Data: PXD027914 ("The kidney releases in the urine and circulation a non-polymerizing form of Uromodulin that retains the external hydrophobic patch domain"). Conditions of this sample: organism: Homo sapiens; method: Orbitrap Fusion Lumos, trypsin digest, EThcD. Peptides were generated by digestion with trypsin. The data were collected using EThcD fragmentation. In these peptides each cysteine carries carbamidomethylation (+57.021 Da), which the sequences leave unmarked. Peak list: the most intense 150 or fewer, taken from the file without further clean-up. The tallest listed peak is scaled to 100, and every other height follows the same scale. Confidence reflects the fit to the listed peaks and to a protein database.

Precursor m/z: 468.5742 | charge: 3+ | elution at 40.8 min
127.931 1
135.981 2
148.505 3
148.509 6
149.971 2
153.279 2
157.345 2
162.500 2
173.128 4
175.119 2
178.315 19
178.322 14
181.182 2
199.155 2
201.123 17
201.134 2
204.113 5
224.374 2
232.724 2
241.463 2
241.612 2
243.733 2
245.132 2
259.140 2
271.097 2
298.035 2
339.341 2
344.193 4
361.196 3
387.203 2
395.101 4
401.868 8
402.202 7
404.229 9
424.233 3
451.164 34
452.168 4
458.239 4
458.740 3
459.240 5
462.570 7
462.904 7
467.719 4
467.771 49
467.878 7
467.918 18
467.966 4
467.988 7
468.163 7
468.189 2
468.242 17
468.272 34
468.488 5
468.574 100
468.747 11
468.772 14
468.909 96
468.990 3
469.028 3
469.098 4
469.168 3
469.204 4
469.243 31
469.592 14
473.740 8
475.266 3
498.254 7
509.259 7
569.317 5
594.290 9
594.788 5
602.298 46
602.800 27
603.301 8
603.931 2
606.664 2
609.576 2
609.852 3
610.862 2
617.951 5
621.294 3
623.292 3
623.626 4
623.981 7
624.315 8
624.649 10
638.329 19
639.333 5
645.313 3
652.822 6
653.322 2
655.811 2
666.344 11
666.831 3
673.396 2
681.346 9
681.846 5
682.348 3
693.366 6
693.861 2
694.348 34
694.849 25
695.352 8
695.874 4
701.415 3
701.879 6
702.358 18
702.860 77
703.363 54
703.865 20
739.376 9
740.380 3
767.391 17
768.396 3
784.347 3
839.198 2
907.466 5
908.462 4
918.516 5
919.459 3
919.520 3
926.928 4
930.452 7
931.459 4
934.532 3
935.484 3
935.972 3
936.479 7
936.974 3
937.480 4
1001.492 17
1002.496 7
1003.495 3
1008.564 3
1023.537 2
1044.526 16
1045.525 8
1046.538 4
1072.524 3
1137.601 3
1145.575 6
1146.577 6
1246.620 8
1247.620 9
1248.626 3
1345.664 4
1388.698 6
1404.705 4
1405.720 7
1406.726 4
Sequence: VTWAYTAPHTTR
How sure: near certain, 99%
Not ruled out: n/a
Modifications: none
Chemical formula: C64H94N18O18
Theoretical neutral mass: 1402.6993 Da
Mass error: +1.0 ppm
Matched intensity: 43%
Backbone bonds with an ion: 10 of 11
Peak identities: 468.574 p(3+), 468.909 p(3+) iso1, 602.298 y10(2+), 602.800 y10(2+) iso1, 638.329 c5, 702.358 p(2+), 201.123 b2, 1001.492 z9, 767.391 z7, 1044.526 c9, 666.344 z6, 1247.620 c11 iso1, 404.229 c3, 594.290 z10(2+), 739.376 c6, 1246.620 c11, 603.301 y10(2+) iso2, 1045.525 c9 iso1, 401.868 y10(3+), 473.740 y8(2+), 509.259 y9(2+), 462.904 p-H2O(3+) iso1, 462.570 p-H2O(3+), 498.254 z4, 930.452 z8, 402.202 y10(3+) iso1, 1002.496 z9+H, 652.822 y11(2+), 1146.577 c10 iso1, 1145.575 c10, 907.466 c8, 639.333 c5 iso1, 594.788 z10(2+) iso1, 173.128 a2, 908.462 c8 iso1, 931.459 z8+H, 458.239 b4, 475.266 c4, 768.396 z7+H, 361.196 z3, 740.380 c6 iso1, 1003.495 z9+H iso1, 1248.626 c11 iso2, 387.203 b3, 653.322 y11(2+) iso1, 259.140 y2-NH3, 175.119 y1